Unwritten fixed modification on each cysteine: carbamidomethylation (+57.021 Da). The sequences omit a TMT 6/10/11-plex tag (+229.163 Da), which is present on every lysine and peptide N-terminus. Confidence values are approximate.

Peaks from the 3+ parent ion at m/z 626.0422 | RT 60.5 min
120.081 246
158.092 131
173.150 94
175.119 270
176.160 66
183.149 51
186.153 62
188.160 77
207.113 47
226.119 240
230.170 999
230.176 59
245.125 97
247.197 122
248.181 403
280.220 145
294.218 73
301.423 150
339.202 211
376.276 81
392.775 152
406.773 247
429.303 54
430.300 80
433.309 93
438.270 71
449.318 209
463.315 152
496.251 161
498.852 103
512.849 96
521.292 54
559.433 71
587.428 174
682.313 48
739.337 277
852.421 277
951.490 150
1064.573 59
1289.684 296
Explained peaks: 175.119 = y1 +R; 496.251 = y4 +SFS; 682.313 = y6 +GE; 739.337 = y7 +G; 852.421 = y8 +I; 951.490 = y9 +V; 1064.573 = y10 +L; 1289.684 = y12 +PQ; 587.428 = b1 +K; 294.218 = b1^2+; 406.773 = b3^2+ +PQ; 463.315 = b4^2+ +L; 512.849 = b5^2+ +V; 158.092 = y1-17; 245.125 = y2-17; 559.433 = a1; 226.119 = internal PQ; 339.202 = internal PQL; 438.270 = internal PQLV; 120.081 = immonium F; 230.170 = tag ion
Possible peptides:
* KPQLVIGGESFSR: confident
Calculated mass: 1875.0984 Da; Precursor mass error: +3.4 ppm; From protein: Phospholipase ABHD3 (Abhd3, Q91ZH7); Residues the ladder does not order: P2-Q3, G8-E9, S10-S12

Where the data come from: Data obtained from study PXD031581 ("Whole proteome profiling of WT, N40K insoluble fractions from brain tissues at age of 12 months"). Source organism: Mus musculus. Sample details: run type: fraction series; material: hippocampus; time: 12 months of age; extract: RIPA-insoluble fraction (8 M urea, 2% SDS); tmt mix: wild type and N40K transgenic; fraction: 29. The digest was prepared with trypsin. Measured on Q Exactive HF (HCD).